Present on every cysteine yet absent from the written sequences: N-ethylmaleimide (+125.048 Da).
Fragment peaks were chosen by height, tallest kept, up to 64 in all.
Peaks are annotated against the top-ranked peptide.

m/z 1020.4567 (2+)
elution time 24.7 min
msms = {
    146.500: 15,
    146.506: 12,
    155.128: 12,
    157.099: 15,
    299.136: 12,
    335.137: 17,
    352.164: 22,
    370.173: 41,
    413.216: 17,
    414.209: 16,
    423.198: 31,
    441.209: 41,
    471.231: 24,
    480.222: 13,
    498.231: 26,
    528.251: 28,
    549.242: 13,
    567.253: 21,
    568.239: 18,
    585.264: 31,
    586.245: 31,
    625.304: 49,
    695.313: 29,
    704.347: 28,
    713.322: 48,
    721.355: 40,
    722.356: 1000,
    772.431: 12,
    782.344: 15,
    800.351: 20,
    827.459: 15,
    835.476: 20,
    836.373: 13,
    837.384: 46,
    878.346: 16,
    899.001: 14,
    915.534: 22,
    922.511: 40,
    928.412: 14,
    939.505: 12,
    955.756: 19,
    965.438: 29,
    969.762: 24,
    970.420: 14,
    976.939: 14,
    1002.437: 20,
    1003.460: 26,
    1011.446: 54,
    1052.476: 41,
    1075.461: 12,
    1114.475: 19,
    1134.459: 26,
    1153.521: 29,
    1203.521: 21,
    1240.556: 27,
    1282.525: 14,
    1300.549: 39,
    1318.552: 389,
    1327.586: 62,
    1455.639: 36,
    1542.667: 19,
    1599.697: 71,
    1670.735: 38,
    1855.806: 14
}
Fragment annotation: 155.128 -> y1 +K[Label:13C(6)15N(2)]; 414.209 -> y4 +GSD; 471.231 -> y5 +G; 528.251 -> y6 +G; 625.304 -> y7 +P; 722.356 -> y8 +P; 837.384 -> y9 +D; 965.438 -> y11 +GA; 1052.476 -> y12 +S; 1153.521 -> y13 +T; 1240.556 -> y14 +S; 1327.586 -> y15 +S; 1455.639 -> y17 +GA; 1542.667 -> y18 +S; 1599.697 -> y19 +G; 1670.735 -> y20 +A; 1855.806 -> y23 +GGA; 928.412 -> y23 2+; 976.939 -> y24 2+ +P; 299.136 -> b4; 370.173 -> b5 +A; 441.209 -> b6 +A; 498.231 -> b7 +G; 585.264 -> b8 +S; 713.322 -> b10 +GA; 800.351 -> b11 +S; 1075.461 -> b14 +STS; 1203.521 -> b16 +GA; 1318.552 -> b17 +D; 704.347 -> y8-H2O; 352.164 -> b5-H2O; 423.198 -> b6-H2O; 480.222 -> b7-H2O; 567.253 -> b8-H2O; 695.313 -> b10-H2O; 782.344 -> b11-H2O; 970.420 -> b13-H2O; 1114.475 -> b15-H2O; 1300.549 -> b17-H2O; 157.099 -> a2; 413.216 -> a6; 1011.446 -> prec-H2O 2+
Sequence: SPGGAAGSGASSTSGADPPGGGSDK[Label:13C(6)15N(2)], confident, 99%
Modifications: a heavy SILAC label on K25; Elemental formula: C73[13C]6H126N24[15N]2O37; Precursor error: +3.4 ppm; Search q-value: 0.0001; Protein: Caseinolytic protease chaperone subunit, isoform C (ClpX, A0A0B4LID7); Taxon: Drosophila melanogaster; Neutral mass: 2038.899 Da

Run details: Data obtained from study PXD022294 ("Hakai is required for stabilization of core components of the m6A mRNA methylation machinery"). The origin of the sample is Drosophila melanogaster. Conditions of this sample: strain: S2R+; material: cells; silac mix: Hakai knockdown (heavy) vs lacZ control knockdown (light), forward. The protease here was trypsin. Fragmentation: HCD; instrument: Q Exactive Plus.